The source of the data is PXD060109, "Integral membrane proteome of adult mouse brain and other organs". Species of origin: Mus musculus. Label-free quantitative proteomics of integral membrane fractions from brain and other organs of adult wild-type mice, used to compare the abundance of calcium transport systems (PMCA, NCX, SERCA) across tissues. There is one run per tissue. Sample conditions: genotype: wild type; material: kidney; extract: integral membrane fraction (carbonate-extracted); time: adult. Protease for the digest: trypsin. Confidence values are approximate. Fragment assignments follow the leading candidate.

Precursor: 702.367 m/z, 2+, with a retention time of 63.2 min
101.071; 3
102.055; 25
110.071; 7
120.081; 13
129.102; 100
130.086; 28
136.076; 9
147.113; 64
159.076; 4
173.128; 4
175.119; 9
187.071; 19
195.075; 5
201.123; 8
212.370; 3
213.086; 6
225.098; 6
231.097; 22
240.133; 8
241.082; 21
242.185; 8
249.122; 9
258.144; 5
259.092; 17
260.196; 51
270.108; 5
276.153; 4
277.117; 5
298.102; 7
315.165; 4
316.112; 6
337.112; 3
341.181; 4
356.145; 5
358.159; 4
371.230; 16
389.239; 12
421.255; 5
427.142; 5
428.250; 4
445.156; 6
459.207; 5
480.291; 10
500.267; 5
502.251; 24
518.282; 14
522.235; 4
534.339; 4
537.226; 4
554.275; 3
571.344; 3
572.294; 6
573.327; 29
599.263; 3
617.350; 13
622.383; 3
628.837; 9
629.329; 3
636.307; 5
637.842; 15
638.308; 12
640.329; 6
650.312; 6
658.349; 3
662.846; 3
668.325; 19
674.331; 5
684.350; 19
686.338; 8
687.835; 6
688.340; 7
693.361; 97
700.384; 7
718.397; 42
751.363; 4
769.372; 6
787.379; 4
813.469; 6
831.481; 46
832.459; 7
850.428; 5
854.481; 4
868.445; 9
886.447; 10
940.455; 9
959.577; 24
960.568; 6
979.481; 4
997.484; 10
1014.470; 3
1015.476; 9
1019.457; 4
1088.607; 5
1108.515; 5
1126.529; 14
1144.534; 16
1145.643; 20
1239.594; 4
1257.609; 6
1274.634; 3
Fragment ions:
ion	m/z
y_1	147.113
y_2	260.196
y_3	389.239
y_4	518.282
y_5	617.350
y_6	718.397
y_7	831.481
y_8	959.577
y_8^2	480.291
y_9	1088.607
y_10	1145.643
y_10^2	573.327
y_11^2	637.842
b_2	259.092
b_3	316.112
b_4	445.156
b_6	686.338
b_7	787.379
b_8	886.447
b_10	1144.534
b_11	1257.609
y_1-H2O	129.102
y_1-NH3	130.086
y_2-H2O	242.185
y_3-H2O	371.230
y_4-H2O	500.267
y_6-H2O	700.384
y_7-H2O	813.469
y_11-H2O^2	628.837
y_11-NH3^2	629.329
b_2-H2O	241.082
b_3-H2O	298.102
b_4-H2O	427.142
b_6-H2O	668.325
b_7-H2O	769.372
b_8-H2O	868.445
b_9-H2O	997.484
b_10-H2O	1126.529
a_1	102.055
a_2	231.097
p-H2O^2	693.361
internal-EG-CO	159.076
internal-TV-CO	173.128
internal-EG	187.071
internal-TV	201.123
internal-EK-H2O	240.133
internal-EK	258.144
internal-GEK	315.165
internal-VEE	358.159
internal-GEKL	428.250
internal-TVEE	459.207
Peptide call: EEGEKLTVEELK (prob. 99%)
Modifications: none
Theoretical neutral mass: 1402.7191 Da
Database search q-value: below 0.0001
Protein: Organic anion transporter 3 (Slc22a8, O88909)
Protein positions: 287-298
Protein's organism: Mus musculus